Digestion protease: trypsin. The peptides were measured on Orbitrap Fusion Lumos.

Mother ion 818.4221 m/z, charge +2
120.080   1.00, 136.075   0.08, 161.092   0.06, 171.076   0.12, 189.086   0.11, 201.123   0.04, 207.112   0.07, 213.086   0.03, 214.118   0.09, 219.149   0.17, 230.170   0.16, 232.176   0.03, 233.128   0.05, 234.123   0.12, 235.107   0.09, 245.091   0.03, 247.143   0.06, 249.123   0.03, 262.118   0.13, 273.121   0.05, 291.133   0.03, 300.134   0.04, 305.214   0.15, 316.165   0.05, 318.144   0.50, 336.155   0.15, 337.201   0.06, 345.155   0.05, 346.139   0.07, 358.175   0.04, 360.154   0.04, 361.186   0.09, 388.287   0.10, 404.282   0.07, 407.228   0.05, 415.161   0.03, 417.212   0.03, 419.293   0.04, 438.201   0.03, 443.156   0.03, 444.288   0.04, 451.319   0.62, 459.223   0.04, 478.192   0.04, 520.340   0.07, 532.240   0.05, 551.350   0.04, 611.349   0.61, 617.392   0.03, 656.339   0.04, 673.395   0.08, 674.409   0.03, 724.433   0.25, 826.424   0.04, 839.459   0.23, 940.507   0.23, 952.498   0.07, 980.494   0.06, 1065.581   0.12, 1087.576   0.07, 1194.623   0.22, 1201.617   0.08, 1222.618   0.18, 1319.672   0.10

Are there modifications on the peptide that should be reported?
Yes, the peptide has carbamidomethylation on C10 and a TMTpro tag on K11.

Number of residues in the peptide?
Length: 11 residues.

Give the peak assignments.
120.08 [F immonium]; 161.09 [a2]; 171.08 [b2-H2O]; 189.09 [b2]; 207.11 [SF-CO internal]; 214.12 [VN internal]; 219.15 [FV-CO internal]; 234.12 [NF-CO internal]; 235.11 [SF internal]; 247.14 [FV internal]; 249.12 [FT internal]; 262.12 [NF internal]; 305.21 [tag ion]; 318.14 [b3-H2O]; 336.16 [b3]; 361.19 [FVN internal]; 417.21 [b4-H2O]; 451.32 [y1]; 478.19 [NFTD internal]; 532.24 [b5-NH3]; 611.35 [y2]; 724.43 [y3]; 839.46 [y4]; 940.51 [y5]; 1087.58 [y6]; 1201.62 [y7]

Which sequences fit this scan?
TSFVNFTDIC[+57.0215]K[+304.2071]
Assignment confidence: 99%

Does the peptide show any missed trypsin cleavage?
It has none.

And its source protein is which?
Eukaryotic translation initiation factor 2 subunit 2 (Eif2s2, Q99L45), residues 215 to 225.

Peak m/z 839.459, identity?
m/z 839.459, ion y4, the last 4 residues (DICK), charge 1+.